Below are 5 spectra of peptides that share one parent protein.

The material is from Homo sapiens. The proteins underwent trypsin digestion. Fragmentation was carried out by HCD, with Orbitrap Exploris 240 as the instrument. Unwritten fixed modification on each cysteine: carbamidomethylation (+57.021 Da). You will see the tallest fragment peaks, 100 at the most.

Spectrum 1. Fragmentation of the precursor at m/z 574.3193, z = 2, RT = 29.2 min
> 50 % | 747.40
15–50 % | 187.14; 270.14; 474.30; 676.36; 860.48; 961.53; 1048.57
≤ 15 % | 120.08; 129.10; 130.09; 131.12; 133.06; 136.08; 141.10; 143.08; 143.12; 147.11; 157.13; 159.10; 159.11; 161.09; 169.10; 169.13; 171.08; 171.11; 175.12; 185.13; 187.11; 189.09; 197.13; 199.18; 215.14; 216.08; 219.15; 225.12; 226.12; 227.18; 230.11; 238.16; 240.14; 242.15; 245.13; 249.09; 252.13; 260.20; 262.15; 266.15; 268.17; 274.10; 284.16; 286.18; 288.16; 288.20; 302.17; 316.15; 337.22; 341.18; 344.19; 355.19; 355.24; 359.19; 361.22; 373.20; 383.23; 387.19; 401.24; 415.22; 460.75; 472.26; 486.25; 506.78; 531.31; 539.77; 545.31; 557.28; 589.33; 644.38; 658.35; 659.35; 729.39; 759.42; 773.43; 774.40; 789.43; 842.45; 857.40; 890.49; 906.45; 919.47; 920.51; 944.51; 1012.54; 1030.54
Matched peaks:
* 175.12 = y1
* 262.15 = y2
* 361.22 = y3
* 474.30 = y4
* 589.33 = y5
* 676.36 = y6
* 747.40 = y7
* 860.48 = y8
* 961.53 = y9
* 1048.57 = y10
* 187.11 = b2
* 288.16 = b3
* 401.24 = b4
* 245.13 = y2-NH3
* 344.19 = y3-NH3
* 658.35 = y6-H2O
* 729.39 = y7-H2O
* 472.26 = y9-H2O^2
* 169.10 = b2-H2O
* 270.14 = b3-H2O
* 383.23 = b4-H2O
* 159.11 = a2
* 157.13 = internal IA-CO
* 161.09 = internal ST-CO
* 171.08 = internal ST-H2O
* 185.13 = internal IA
* 187.14 = internal TI-CO
* 189.09 = internal ST
* 197.13 = internal TI-H2O
* 215.14 = internal TI
* 268.17 = internal TIA-H2O
* 274.10 = internal ASD
* 284.16 = internal STI-H2O
* 286.18 = internal TIA
* 302.17 = internal STI
* 316.15 = internal SDI
* 387.19 = internal IASD
* 415.22 = internal SDIV
Candidate sequences:
1) VSTIASDIVSR [almost certain]

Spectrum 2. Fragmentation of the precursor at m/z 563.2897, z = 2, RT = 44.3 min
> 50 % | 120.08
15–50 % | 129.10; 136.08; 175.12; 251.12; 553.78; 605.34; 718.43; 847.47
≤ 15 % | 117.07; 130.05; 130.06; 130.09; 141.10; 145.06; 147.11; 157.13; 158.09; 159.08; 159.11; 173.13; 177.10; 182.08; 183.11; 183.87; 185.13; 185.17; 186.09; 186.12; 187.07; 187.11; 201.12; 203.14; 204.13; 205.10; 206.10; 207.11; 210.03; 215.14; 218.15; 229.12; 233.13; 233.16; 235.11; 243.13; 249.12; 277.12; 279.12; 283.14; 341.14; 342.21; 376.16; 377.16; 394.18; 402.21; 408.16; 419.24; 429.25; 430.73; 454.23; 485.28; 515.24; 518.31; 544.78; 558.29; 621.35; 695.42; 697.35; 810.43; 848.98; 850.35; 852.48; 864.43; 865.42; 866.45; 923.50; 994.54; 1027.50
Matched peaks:
* 175.12 = y1
* 419.24 = y3
* 518.31 = y4
* 605.34 = y5
* 718.43 = y6
* 847.47 = y7
* 994.54 = y8
* 279.12 = b2
* 408.16 = b3
* 158.09 = y1-NH3
* 402.21 = y3-NH3
* 251.12 = a2
* 120.08 = imm F
Candidate sequences:
1) MFELSVPFR [almost certain]

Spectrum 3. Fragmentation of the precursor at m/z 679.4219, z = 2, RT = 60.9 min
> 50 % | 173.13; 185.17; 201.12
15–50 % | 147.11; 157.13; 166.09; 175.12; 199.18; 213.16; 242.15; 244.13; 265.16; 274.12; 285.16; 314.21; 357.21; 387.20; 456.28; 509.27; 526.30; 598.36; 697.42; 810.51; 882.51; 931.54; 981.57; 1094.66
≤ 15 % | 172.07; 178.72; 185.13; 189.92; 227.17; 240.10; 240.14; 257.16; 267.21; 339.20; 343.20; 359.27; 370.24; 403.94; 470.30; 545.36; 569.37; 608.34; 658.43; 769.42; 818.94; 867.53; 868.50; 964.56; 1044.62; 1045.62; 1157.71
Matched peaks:
* 147.11 = y1
* 359.27 = y3
* 658.43 = y5
* 931.54 = y7
* 1044.62 = y8
* 1157.71 = y9
* 201.12 = b2
* 314.21 = b3
* 981.57 = b8-H2O
* 173.13 = a2
* 387.20 = internal LIC
* 1045.62 = y8 iso1
Candidate sequences:
1) SLLICLLWVLK [almost certain]

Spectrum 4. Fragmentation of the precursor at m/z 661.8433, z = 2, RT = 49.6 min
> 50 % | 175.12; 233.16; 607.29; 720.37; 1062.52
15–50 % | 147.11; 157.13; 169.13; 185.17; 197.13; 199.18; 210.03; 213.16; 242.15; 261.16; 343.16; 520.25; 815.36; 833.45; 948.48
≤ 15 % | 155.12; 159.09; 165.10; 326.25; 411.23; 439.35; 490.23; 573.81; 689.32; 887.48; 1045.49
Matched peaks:
* 175.12 = y1
* 607.29 = y5
* 720.37 = y6
* 833.45 = y7
* 948.48 = y8
* 1062.52 = y9
* 261.16 = b2
* 490.23 = b4
* 1045.49 = y9-NH3
* 233.16 = a2
* 343.16 = internal LND
Candidate sequences:
1) FLNDLLSVMDR [almost certain]

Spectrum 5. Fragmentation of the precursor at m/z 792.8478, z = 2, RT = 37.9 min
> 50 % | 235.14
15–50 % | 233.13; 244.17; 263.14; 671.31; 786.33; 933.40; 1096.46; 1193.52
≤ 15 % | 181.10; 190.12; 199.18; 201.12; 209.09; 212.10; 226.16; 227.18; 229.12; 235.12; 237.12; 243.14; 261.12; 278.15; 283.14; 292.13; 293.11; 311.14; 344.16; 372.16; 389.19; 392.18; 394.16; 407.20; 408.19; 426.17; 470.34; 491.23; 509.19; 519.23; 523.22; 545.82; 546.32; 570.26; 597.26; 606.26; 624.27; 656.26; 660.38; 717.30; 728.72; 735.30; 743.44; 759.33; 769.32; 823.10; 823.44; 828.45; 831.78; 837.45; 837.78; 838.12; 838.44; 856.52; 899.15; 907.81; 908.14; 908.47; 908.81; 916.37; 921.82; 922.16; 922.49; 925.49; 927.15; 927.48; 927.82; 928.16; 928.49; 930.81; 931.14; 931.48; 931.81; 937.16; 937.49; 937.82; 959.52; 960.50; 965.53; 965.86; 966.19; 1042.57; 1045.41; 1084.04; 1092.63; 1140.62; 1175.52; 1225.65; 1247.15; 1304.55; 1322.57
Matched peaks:
* 278.15 = y2
* 407.20 = y3
* 570.26 = y4
* 671.31 = y5
* 786.33 = y6
* 933.40 = y7
* 1096.46 = y8
* 1193.52 = y9
* 597.26 = y9^2
* 1322.57 = y10
* 263.14 = b2
* 392.18 = b3
* 389.19 = y3-H2O
* 1304.55 = y10-H2O
* 235.14 = a2
* 201.12 = internal VE-CO
* 229.12 = internal VE
* 233.13 = internal PY-CO
* 261.12 = internal PY
* 283.14 = internal YF-CO
* 293.11 = internal YE
* 311.14 = internal YF
* 394.16 = internal TYE
* 408.19 = internal PYF
* 426.17 = internal YFD
* 523.22 = internal PYFD
* 624.27 = internal PYFDT
Candidate sequences:
1) YVEPYFDTYEMK [almost certain]

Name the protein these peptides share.
Dedicator of cytokinesis protein 7 (DOCK7, Q96N67).